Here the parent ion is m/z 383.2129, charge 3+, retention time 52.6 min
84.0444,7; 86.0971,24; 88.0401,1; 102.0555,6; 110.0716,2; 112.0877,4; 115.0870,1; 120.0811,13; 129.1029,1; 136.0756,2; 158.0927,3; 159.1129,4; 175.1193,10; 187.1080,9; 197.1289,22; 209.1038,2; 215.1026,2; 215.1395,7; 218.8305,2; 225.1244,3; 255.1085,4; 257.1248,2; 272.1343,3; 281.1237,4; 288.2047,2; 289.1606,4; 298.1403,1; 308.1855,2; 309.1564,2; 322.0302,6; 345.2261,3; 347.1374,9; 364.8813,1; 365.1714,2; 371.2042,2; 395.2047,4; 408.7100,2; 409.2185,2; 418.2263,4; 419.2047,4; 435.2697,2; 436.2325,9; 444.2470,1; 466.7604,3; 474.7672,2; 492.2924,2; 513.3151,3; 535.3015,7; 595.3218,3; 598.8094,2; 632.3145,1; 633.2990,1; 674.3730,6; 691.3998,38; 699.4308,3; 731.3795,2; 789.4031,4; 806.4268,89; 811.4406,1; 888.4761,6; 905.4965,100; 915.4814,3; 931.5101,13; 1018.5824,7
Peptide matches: {"ELVDRVFNR": "99%"}
Mods: none
Chemical formula: C50H82N16O15
Calculated monoisotopic mass: 1146.6146 Da
Error: +2.0 ppm
Intensity explained: 76%
Cleavages seen: 8 of 8
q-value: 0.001
Protein match: Probable U3 small nucleolar RNA-associated protein 11 (UTP11, Q9Y3A2)
Position in protein: 160-168
Protein's organism: Homo sapiens
What each peak is:
175.1193: y1
289.1606: y2
436.2325: y3
535.3015: y4
691.3998: y5
806.4268: y6
905.4965: y7
1018.5824: y8
158.0927: y1-NH3
272.1343: y2-NH3
419.2047: y3-NH3
674.3730: y5-NH3
789.4031: y6-NH3
395.2047: y6-NH3^2
888.4761: y7-NH3
444.2470: y7-H2O^2
225.1244: b2-H2O
595.3218: b5-H2O
102.0555: a1
215.1395: a2
187.1080: int(VD-CO)
215.1026: int(VD)
371.2042: int(VDR)
84.0444: immonium E-H2O
86.0971: immonium L/I
88.0401: immonium D
112.0877: immonium R-NH3
120.0811: immonium F

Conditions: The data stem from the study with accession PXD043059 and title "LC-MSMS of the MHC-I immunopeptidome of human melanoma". Sample origin: Homo sapiens. Conditions of this sample: extract: MHC class I immunoprecipitated peptides. Protease treatment was omitted before the peptides were measured. Instrument used: orbitrap.